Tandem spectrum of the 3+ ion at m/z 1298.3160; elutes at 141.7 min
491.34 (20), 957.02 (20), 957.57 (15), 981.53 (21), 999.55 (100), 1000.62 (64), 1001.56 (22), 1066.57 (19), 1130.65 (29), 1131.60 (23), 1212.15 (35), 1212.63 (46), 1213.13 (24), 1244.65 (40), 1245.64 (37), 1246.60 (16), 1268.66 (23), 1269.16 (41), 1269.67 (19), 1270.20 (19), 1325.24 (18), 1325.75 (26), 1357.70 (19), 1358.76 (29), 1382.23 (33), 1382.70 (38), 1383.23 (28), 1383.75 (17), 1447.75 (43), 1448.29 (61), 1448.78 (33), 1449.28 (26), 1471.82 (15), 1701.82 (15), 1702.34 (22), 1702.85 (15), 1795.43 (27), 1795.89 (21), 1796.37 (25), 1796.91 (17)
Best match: [+304.2054]-ADNNFN[+0.9840]K[+304.2054]EQQNAFYEILNMPNLNEEQR
Assignment confidence: 0.30
Competing matches: [+304.2054]-ADNNFNK[+304.2054]EQQN[+0.9840]AFYEILNMPNLNEEQR, 0.20; [+304.2054]-ADN[+0.9840]NFNK[+304.2054]EQQNAFYEILNMPNLNEEQR, 0.10; [+304.2054]-ADNNFNK[+304.2054]EQ[+0.9840]QNAFYEILNMPNLNEEQR, 0.10; something else, 0.30
Assignments (first sequence): {"b2": 491.34, "b11^2+": 957.02, "b6": 981.53, "y8": 999.55, "y8 iso1": 1000.62, "y9": 1130.65, "y9 iso1": 1131.60, "b15^2+": 1212.15, "y10": 1244.65, "y10 iso1": 1245.64, "b16^2+": 1268.66, "b17^2+": 1325.24, "y11": 1357.70, "b18^2+": 1382.23, "b19^2+": 1447.75, "y25^2+": 1701.82, "b25^2+": 1795.89}

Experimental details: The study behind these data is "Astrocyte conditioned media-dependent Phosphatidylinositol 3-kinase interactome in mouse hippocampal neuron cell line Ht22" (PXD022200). The sample material stems from Mus musculus. Recorded for this sample: strain: Ht22; material: cells; extract: PI3K p85 immunoprecipitate; mixed channels: astrocyte conditioned media x3, cell-free media x3, blocking-peptide negative control. Protein digestion was performed with trypsin. Instrument: Orbitrap Fusion (fragmentation by CID). Low-resolution MS/MS; allow 0.5 m/z on fragment masses.